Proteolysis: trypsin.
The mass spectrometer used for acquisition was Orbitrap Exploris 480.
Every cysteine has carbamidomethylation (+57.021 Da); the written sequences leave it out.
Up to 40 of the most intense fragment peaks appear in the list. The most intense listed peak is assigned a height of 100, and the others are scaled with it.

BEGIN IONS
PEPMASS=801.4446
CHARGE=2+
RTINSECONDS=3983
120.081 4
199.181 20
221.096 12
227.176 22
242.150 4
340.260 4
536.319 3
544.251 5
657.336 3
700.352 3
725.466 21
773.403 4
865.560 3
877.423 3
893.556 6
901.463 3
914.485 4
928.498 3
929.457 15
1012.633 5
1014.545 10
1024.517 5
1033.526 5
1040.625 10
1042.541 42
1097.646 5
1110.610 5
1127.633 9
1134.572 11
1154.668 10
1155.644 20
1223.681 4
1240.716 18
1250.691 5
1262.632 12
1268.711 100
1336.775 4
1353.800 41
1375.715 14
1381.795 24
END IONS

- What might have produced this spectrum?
  LLLQTRPAFGGNIMA
Confidence: confident, 99%
Also possible: none

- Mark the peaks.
  1268.71	b12
1353.80	a13
1381.80	b13
227.18	b2
725.47	b6
199.18	a2
1240.72	a12
1375.72	y13
1262.63	y12
221.10	y2
1134.57	y11
1154.67	b11
1040.63	b9
893.56	b8
1033.53	y10
1012.63	a9
1250.69	b12-H2O
1097.65	b10
544.25	internal PAFGGN
120.08	Imm-F
242.15	internal LQ
340.26	b3
877.42	y9
865.56	a8

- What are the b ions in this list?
  b2, b3, b6, b8, b9, b10, b11, b12 and b13.

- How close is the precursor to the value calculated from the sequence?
  That is an error of -0.8 ppm, since the calculated m/z is 801.4452.

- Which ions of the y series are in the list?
  y2, y9, y10, y11, y12 and y13.

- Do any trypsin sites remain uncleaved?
  There are none.